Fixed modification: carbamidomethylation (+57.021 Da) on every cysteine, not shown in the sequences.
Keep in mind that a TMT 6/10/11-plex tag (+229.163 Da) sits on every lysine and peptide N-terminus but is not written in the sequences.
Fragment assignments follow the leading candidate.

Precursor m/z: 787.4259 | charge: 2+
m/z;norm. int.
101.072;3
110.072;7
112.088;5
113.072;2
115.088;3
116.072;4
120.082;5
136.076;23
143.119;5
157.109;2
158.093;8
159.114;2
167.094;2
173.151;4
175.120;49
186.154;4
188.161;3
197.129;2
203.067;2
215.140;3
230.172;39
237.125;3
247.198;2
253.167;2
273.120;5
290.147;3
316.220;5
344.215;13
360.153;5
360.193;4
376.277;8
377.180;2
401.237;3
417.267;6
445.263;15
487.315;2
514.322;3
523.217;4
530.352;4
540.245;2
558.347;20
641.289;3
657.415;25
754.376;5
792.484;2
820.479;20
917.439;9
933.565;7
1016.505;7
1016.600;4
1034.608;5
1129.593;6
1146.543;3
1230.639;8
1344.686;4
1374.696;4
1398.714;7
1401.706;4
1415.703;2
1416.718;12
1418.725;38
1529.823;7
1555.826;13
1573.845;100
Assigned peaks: {"175.120": "y1 +R", "290.147": "y2 +D", "377.180": "y3 +S", "540.245": "y4 +Y", "641.289": "y5 +T", "754.376": "y6 +L", "917.439": "y7 +Y", "1016.505": "y8 +V", "1129.593": "y9 +L", "1230.639": "y10 +T", "344.215": "b1 +N", "445.263": "b2 +T", "558.347": "b3 +L", "657.415": "b4 +V", "820.479": "b5 +Y", "933.565": "b6 +L", "1034.608": "b7 +T", "157.109": "y1-18", "158.093": "y1-17", "273.120": "y2-17", "360.153": "y3-17", "523.217": "y4-17", "1016.600": "b7-18", "316.220": "a1", "417.267": "a2", "530.352": "a3", "792.484": "a5", "1573.845": "p", "197.129": "int(TL-18)", "203.067": "int(SD)", "215.140": "int(TL)", "112.088": "R-17 immonium", "136.076": "Y immonium", "230.172": "cleaved tag"}
Plausible peptides:
#1 NTLVYLTYSDR: confident
Modifications: only the fixed ones; Intensity explained: 72%; Bond coverage: 10 of 10; Protein: CREA signal peptide protein (H16_B1237, Q0K1U7); Protein's organism: Cupriavidus necator; Order not shown by the fragments: none

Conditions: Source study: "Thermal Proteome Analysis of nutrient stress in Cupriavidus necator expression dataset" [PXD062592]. This sample is of Cupriavidus necator H16 origin. Enzymatic digestion was performed using trypsin. MS/MS acquired on Q Exactive. The peak lists were processed by MaxQuant, which moves fragments of known charge to their 1+ m/z.